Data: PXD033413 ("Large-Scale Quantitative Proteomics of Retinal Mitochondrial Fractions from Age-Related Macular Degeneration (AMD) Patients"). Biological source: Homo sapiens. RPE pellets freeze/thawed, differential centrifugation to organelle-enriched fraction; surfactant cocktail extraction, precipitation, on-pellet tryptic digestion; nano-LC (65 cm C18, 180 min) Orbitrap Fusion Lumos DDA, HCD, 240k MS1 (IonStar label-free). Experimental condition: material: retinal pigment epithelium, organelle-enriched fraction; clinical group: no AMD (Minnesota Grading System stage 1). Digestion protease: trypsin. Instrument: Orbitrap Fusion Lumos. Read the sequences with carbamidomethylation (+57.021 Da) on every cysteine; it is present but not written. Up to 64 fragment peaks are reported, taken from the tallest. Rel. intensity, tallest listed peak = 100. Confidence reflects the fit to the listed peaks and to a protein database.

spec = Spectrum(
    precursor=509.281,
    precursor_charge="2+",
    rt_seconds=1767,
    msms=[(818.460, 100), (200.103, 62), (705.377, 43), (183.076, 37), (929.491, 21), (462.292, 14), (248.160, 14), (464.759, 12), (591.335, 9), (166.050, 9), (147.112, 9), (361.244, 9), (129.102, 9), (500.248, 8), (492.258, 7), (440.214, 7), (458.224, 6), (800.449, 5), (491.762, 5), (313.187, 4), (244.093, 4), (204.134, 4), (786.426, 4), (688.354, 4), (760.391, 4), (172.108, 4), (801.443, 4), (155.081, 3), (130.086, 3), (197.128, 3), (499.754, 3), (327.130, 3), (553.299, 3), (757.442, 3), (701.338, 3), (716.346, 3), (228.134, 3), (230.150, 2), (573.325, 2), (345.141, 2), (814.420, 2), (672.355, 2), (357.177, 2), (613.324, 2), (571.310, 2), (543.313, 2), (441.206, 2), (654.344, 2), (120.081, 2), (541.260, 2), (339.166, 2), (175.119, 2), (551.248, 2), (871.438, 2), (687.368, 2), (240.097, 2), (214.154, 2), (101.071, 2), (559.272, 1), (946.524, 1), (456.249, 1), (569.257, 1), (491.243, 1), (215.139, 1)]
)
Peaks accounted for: 147.112 (y1) | 248.160 (y2) | 361.244 (y3) | 462.292 (y4) | 591.335 (y5) | 705.377 (y6) | 818.460 (y7) | 946.524 (y8) | 200.103 (b2) | 313.187 (b3) | 129.102 (y1-H2O) | 130.086 (y1-NH3) | 230.150 (y2-H2O) | 573.325 (y5-H2O) | 687.368 (y6-H2O) | 688.354 (y6-NH3) | 800.449 (y7-H2O) | 929.491 (y8-NH3) | 464.759 (y8-H2O²⁺) | 183.076 (b2-NH3) | 172.108 (a2) | 197.128 (int(TL-H2O)) | 215.139 (int(TL)) | 228.134 (int(LN)) | 244.093 (int(NE)) | 327.130 (int(NET-H2O)) | 339.166 (int(LNE-H2O)) | 345.141 (int(NET)) | 357.177 (int(LNE)) | 458.224 (int(LNET)) | 101.071 (imm. Q)
Sequence: AQLNETLTK
Conf.: secure, 99%
Explained intensity: 80%
Bond coverage: 8 of 8
Observed mass: 1016.547 Da